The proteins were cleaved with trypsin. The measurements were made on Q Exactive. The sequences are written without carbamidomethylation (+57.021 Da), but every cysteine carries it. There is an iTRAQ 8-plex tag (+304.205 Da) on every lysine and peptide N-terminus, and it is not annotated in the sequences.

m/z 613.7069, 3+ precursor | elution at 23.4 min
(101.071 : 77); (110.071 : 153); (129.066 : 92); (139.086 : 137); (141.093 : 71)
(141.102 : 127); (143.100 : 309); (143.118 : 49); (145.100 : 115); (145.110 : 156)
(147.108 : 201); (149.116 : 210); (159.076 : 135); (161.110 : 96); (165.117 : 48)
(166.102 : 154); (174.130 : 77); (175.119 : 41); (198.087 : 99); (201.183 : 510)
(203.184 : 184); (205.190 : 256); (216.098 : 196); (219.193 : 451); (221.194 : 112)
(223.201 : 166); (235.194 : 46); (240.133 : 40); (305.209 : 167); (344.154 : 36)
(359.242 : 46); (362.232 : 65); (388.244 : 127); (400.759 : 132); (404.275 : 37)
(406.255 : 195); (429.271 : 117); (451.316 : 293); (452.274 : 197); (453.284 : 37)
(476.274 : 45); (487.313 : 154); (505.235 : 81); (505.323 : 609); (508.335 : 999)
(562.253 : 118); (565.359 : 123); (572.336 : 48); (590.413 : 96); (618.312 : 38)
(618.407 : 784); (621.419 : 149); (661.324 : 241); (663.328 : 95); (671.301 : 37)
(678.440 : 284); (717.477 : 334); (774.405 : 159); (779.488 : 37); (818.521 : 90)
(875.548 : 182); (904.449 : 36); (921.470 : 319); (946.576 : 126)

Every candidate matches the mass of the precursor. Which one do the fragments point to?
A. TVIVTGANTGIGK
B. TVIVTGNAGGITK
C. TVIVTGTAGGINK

Option A, TVIVTGANTGIGK. Totals of matched b and y ions: 12 for A, 8 for B and 9 for C.

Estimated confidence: confident, 99%
Marked peaks:
305.209,cleaved tag
344.154,internal TGAN
406.255,b1
451.316,y1
487.313,b2-H2O
505.323,b2
508.335,y2
590.413,a3
618.407,b3
621.419,y3
678.440,y4
717.477,b4
779.488,y5
818.521,b5
875.548,b6
946.576,b7